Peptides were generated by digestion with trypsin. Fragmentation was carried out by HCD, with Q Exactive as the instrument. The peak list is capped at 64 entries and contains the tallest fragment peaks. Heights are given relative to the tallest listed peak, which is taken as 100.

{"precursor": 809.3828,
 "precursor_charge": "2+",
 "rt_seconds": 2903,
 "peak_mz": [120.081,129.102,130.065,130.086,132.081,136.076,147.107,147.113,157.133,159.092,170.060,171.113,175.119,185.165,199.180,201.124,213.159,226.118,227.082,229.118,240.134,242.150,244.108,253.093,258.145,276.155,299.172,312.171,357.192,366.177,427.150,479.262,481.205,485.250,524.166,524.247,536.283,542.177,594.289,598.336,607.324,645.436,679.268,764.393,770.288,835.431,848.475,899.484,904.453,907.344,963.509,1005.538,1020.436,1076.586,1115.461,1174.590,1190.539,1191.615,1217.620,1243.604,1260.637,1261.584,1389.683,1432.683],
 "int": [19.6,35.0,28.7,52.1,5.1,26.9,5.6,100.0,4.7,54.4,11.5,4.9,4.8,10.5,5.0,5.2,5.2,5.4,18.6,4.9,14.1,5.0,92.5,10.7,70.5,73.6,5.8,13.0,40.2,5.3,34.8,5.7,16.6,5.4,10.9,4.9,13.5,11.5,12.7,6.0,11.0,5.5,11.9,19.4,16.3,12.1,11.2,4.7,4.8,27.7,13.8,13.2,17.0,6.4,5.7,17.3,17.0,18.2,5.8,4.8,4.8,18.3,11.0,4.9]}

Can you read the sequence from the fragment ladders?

Precursor (2+) at m/z 809.3828: neutral mass 1616.751 Da.

The y ions, taken from the C-terminus, build up from water plus a proton (19.018):
y1 147.113: +128.095 = K
y2 276.155: +129.042 = E
y3 427.150: +150.995 = C(+47.98)
y4 542.177: +115.027 = D
y6 770.288: +228.111 = perhaps D + L/I, or E + V, or M + P (order unknown)
y7 907.344: +137.056 = H
y8 1020.436: +113.092 = L/I
y10 1190.539: +170.103 = perhaps A + V, or G + L/I (order unknown)
y11 1261.584: +71.045 = A
Beyond the last y ion, up to the whole peptide (MH+): 356.17 = an unassigned stretch

From a start of one proton (1.007), the b ions read from the N-terminal end:
b2 244.108: +243.101 = perhaps D + Q, or E + N, or G + W (order unknown)
b3 357.192: +113.084 = L/I
b ion 485.250: +128.058 = perhaps Q, or A + G (order unknown)
b ion 598.336: +113.086 = L/I
b ion 848.475: +250.139 = perhaps H + L/I (order unknown)
b ion 963.509: +115.034 = D
b ion 1076.586: +113.077 = L/I
b ion 1191.615: +115.029 = D
What remains between the final b ion and the whole peptide (MH+, less water)? 408.13 = an unassigned stretch

The complement of y 1190.539 lies 57.02 from b 485.250: G

These singly charged ions give only part of the sequence: [243.101]LAGLLHDLDC[+47.9847]EK. L = Leu or Ile.

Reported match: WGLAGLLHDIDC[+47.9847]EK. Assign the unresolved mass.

WG weighs 243.101, for the gap of 243.101.
Peptide mass: 1616.750 Da (calculated).

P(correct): 0.90
Peak identities: 129.102 y1-H2O, 130.086 y1-NH3, 147.113 y1, 159.092 immonium W, 171.113 internal GL, 201.124 internal DI-CO, 229.118 internal DI, 242.150 internal GLA, 244.108 b2, 253.093 internal HD, 258.145 y2-H2O, 276.155 y2, 299.172 internal GLAG, 357.192 b3, 366.177 internal LHD, 427.150 y3, 479.262 internal LLHD, 481.205 internal HDID, 485.250 b5, 524.166 y4-H2O, 542.177 y4, 598.336 b6, 770.288 y6, 848.475 b8, 907.344 y7, 963.509 b9, 1020.436 y8, 1076.586 b10, 1190.539 y10, 1191.615 b11, 1261.584 y11